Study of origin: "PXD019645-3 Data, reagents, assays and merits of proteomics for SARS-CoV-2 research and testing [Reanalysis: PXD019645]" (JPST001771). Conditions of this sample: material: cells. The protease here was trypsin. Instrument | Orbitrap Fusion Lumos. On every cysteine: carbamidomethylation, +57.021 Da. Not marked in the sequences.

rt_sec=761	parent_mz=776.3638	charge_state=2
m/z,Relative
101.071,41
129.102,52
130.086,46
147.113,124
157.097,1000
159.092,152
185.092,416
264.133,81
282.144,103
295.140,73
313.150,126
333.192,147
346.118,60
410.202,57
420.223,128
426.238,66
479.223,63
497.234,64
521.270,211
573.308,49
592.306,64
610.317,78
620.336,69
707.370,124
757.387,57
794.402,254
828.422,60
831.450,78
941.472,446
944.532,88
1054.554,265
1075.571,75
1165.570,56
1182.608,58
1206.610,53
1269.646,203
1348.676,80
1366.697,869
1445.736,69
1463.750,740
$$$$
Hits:
- CGQMMLAQALICR (confidence 0.90)
Modified residues: only the fixed ones
Cleavages seen: 4 of 12
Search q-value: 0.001
Ion assignments: 101.071 imm Q, 346.118 b3, 831.450 y7, 944.532 y8, 1075.571 y9, 1206.610 y10